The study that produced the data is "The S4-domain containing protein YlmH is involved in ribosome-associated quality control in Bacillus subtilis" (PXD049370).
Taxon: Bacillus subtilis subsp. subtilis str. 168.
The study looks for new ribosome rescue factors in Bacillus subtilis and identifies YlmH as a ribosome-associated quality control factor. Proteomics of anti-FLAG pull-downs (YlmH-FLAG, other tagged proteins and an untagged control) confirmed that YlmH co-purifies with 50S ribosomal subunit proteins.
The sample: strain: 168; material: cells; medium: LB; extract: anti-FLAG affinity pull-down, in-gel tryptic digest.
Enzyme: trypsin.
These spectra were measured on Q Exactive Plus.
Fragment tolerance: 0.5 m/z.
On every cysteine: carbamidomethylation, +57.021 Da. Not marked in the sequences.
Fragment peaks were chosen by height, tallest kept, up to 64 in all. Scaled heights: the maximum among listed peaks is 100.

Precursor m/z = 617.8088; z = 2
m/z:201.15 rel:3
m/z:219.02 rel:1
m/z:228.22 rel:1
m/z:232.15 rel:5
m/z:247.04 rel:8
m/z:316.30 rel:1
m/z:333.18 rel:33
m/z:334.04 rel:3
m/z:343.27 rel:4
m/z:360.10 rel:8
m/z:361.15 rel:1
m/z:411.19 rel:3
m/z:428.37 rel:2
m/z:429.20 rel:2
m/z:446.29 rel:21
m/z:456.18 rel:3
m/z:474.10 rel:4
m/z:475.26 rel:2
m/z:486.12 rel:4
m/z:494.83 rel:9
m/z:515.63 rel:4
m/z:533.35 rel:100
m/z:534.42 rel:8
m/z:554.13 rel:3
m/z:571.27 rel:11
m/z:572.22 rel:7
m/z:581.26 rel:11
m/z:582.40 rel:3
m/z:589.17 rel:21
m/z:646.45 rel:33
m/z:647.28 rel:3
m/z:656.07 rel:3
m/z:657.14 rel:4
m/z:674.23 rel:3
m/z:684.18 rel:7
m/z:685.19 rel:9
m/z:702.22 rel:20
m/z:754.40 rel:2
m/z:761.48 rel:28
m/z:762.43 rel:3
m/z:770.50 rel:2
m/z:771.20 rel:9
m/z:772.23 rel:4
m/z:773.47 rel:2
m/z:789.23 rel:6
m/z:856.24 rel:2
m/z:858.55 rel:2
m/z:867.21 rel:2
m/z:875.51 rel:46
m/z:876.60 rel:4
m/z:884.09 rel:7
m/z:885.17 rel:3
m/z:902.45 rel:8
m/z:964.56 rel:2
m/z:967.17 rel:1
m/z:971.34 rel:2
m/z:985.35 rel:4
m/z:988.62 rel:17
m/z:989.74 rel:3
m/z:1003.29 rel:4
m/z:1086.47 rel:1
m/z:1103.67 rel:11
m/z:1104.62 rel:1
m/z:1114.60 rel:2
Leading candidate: MDINDISITGR (prob. 99%)
Modifications: none | Molecular formula: C50H87N15O19S | Bond coverage: 9 of 10 | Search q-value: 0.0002 | Neutral mass: 1233.603 Da
Fragment annotation: y5 533.35, y8 875.51, y3 333.18, y6 646.45, y7 761.48, y4 446.29, b5 589.17, b6 702.22, y9 988.62, y10 1103.67, b5-H2O 571.27, y9^2 494.83, b6-NH3 685.19, b2 247.04, b3 360.10, y5+i 534.42, b8 902.45, b7 789.23, y2 232.15, y8+i 876.60, b4 474.10, y7+i 762.43, y9+i 989.74, b4-H2O 456.18, y6+i 647.28, b3+i 361.15, y10+i 1104.62